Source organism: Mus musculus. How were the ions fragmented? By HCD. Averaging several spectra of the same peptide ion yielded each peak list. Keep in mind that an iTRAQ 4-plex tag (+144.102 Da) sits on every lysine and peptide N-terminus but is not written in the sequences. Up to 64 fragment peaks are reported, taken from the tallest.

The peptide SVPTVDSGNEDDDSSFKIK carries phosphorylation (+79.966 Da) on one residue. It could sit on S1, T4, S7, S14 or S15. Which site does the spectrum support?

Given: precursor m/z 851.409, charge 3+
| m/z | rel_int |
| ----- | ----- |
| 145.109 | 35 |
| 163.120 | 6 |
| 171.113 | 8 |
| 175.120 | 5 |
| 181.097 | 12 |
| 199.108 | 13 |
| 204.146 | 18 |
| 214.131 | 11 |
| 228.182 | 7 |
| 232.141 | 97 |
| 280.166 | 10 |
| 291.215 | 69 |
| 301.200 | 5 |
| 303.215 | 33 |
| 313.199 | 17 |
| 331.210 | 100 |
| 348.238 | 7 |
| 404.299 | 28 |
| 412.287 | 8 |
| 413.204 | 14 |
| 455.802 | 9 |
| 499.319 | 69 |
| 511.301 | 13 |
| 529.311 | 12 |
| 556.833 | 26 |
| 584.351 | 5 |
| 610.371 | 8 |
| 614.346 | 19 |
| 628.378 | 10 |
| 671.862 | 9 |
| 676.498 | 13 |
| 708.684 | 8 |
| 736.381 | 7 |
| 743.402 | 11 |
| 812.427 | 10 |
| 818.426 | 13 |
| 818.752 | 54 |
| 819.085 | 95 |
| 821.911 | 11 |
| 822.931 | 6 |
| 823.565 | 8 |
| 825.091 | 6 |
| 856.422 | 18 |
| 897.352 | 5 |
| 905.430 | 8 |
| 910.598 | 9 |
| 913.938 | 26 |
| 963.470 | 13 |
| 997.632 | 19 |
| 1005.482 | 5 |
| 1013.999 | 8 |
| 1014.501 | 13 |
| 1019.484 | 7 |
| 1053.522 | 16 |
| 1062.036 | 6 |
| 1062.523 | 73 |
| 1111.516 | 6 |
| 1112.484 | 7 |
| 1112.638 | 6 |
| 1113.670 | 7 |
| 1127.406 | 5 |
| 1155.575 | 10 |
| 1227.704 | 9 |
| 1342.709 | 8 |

Assigned site S7: SVPTVDS(+79.97)GNEDDDSSFKIK. Localization to S7 is in line with b4 at 529.311, b5 at 628.378 and b6 at 743.402; localization to T4 is not. Take b1 at 232.141, b2 at 331.210 and b4 at 529.311: this evidence fits S7 and not S1. The evidence from y6 2+ at 499.319, y7 2+ at 556.833 and y8 2+ at 614.346 fits S7 and not S14.

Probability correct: 99%
Labelled peaks: y1 (291.215); y2 (404.299); y3 (676.498); y4 (823.565); y4 2+ (412.287); y5 (910.598); y5 2+ (455.802); y6 (997.632); y6 2+ (499.319); y7 2+ (556.833); y8 2+ (614.346); y9 (1342.709); y9 2+ (671.862); y10 2+ (736.381); y12 2+ (821.911); y17 2+ (1111.516); b1 (232.141); b2 (331.210); b4 (529.311); b5 (628.378); b6 (743.402); y13-H3PO4 2+ (856.422); y14-H3PO4 2+ (913.938); y15-H3PO4 2+ (963.470); y16-H3PO4 2+ (1013.999); y17-H3PO4 2+ (1062.523); b2-H2O (313.199); b4-H2O (511.301); b5-H2O (610.371); b7-H3PO4 (812.427); a1 (204.146); a2 (303.215); parent-H3PO4 3+ (818.752); internal PT-CO (171.113); internal PT-H2O (181.097); internal PT (199.108); internal PTVD (413.204); tag ion (145.109); parent-H3PO4 3+ 13C (819.085); y16-H3PO4 2+ 13C (1014.501)